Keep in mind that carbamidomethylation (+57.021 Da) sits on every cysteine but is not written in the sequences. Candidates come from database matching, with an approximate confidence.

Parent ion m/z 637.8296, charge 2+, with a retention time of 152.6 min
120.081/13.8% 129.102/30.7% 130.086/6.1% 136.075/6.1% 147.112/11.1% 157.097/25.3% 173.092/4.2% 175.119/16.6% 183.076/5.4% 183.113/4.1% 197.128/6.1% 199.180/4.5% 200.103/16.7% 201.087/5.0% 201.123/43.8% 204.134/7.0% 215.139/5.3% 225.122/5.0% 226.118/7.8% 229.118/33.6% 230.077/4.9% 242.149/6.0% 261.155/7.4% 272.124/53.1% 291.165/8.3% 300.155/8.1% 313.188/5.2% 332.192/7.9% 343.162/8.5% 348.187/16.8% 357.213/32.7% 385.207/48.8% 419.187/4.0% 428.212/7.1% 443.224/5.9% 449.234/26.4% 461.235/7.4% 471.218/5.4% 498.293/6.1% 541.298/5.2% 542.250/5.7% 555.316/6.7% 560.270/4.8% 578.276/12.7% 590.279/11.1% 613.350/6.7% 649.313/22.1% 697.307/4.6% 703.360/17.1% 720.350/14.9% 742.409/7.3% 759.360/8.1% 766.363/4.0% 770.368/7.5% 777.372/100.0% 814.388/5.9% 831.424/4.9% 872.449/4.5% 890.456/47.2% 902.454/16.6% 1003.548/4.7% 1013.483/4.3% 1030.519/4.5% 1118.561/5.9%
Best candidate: (+43.01)-LDILGAAETGSGK, probability 0.99
Modified residues: carbamylation on the N-terminus
Elemental formula: C53H91N15O21
Calculated monoisotopic mass: 1273.6514 Da
Precursor mass error: -5.3 ppm
Matched intensity: 72%
Bond coverage: 12 of 12
Protein match: ATP-dependent RNA helicase DDX24 (DDX24, Q9GZR7)
Protein positions: 231-243
Species: Homo sapiens
Neutral mass: 1273.645 Da
Residues the ladder does not order: none
Annotation: a(1) 129.102, y(1)-NH3 130.086, y(1) 147.112, b(1) 157.097, int. AE-CO 173.092, int. AE-H2O 183.076, int. GAA 200.103, int. AE 201.087, int. DI-CO 201.123, y(2) 204.134, int. DI 229.118, int. LGA 242.149, b(2) 272.124, y(3) 291.165, int. LGAA 313.188, y(4) 348.187, a(3) 357.213, b(3) 385.207, y(5) 449.234, b(4) 498.293, b(5) 555.316, y(6)-H2O 560.270, y(6) 578.276, y(7) 649.313, y(8) 720.350, y(9)-H2O 759.360, y(9) 777.372, y(10)-H2O 872.449, y(10) 890.456, y(11) 1003.548, y(12) 1118.561

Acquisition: Origin (species): Homo sapiens. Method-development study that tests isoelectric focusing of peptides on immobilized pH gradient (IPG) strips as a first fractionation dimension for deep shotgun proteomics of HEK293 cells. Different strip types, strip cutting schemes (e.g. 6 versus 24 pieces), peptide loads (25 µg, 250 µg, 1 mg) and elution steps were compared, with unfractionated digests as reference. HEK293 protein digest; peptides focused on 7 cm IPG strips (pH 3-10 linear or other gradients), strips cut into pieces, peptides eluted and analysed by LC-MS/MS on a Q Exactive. Experimental condition: run type: fraction series; strain: HEK293; material: cells; dose: 250 µg peptide; fraction: 01. Digestion of the proteins employed trypsin. Tandem mass spectra were obtained by HCD.